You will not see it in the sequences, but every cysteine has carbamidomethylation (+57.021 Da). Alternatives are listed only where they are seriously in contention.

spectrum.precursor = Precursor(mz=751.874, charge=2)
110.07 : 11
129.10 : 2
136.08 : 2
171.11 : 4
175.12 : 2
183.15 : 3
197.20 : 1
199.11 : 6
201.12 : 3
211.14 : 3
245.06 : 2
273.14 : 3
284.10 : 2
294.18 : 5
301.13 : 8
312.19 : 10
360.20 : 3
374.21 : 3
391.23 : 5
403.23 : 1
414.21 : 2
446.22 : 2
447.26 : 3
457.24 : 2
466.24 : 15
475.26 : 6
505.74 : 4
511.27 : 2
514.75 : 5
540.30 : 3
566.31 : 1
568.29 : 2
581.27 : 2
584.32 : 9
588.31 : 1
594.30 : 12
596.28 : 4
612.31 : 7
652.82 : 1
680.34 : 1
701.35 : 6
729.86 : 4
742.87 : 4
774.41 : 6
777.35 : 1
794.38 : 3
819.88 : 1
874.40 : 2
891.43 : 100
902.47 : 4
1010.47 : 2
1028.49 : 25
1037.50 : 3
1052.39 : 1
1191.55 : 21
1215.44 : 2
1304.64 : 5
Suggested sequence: TPIYHPNVDFSGR (very strong, 99%)
Mods: none | Theoretical neutral mass: 1501.7314 Da | Share of listed intensity explained: 88% | Protein match: Ubiquitin-conjugating enzyme E2 2 (SMACR_01614, A0A8S9A2B1) | Taxon: Sordaria macrospora | Observed mass: 1501.733 Da | Residues whose order the peaks leave open: F10-G12
Explained peaks: immonium H (110.07), immonium Y (136.08), a2 (171.11), y1 (175.12), internal PI-CO (183.15), b2 (199.11), internal PI (211.14), internal YH-CO (273.14), b3-H2O (294.18), internal YH (301.13), b3 (312.19), internal PIY (374.21), internal IYH (414.21), y8++ (446.22), a4 (447.26), b4-H2O (457.24), y4 (466.24), b4 (475.26), y9-H2O++ (505.74), internal PIYH (511.27), y9++ (514.75), y5 (581.27), a5 (584.32), b5-H2O (594.30), y10++ (596.28), b5 (612.31), y11++ (652.82), y6 (680.34), y12++ (701.35), p-H2O++ (742.87), y7-NH3 (777.35), y7 (794.38), y8-NH3 (874.40), y8 (891.43), y9-H2O (1010.47), y9 (1028.49), b9 (1037.50), y10 (1191.55), y11 (1304.64)

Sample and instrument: Organism: Sordaria macrospora. The sample: strain: R19027 (wild type); genotype: wild type; genome: PRJNA391581; material: mycelium; time: 7 days; medium: BMM liquid medium; method: trypsin digestion, pH 8. Proteolysis was carried out with trypsin.